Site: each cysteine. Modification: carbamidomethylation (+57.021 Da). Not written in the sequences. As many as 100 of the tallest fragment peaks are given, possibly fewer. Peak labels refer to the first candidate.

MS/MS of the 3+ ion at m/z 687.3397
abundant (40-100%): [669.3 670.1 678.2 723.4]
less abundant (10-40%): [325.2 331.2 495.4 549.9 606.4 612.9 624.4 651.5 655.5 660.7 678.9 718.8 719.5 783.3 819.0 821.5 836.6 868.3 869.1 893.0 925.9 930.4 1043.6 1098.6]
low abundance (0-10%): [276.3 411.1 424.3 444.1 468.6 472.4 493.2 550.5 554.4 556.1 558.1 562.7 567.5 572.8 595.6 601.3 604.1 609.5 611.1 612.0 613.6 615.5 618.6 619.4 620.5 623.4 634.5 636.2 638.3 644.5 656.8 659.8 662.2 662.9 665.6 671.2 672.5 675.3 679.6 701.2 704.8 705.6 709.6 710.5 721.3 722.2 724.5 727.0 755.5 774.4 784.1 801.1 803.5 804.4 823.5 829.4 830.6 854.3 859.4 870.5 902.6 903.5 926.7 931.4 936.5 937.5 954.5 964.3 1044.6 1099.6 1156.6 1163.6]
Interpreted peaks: 493.2 is y4; 620.5 is b11++; 623.4 is b6; 719.5 is y12++; 819.0 is b15-H2O++; 821.5 is y7
Peptide candidates:
#1 SFSLTSVELQM[Oxidation]LTNSCVK: likely, 80%
Neutral mass: 2058.997 Da

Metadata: Species sampled: Mus musculus. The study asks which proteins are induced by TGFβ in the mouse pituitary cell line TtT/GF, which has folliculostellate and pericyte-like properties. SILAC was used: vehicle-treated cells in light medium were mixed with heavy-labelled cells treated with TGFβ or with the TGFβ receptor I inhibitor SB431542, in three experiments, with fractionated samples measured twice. The sample: strain: TtT/GF; material: cultured cells; silac mix: vehicle (light) and SB431542 TGFβ receptor I inhibitor (heavy); fraction: fraction 2. The proteins underwent trypsin digestion. Data were collected on LTQ Orbitrap. Low-resolution MS/MS; allow 0.5 m/z on fragment masses.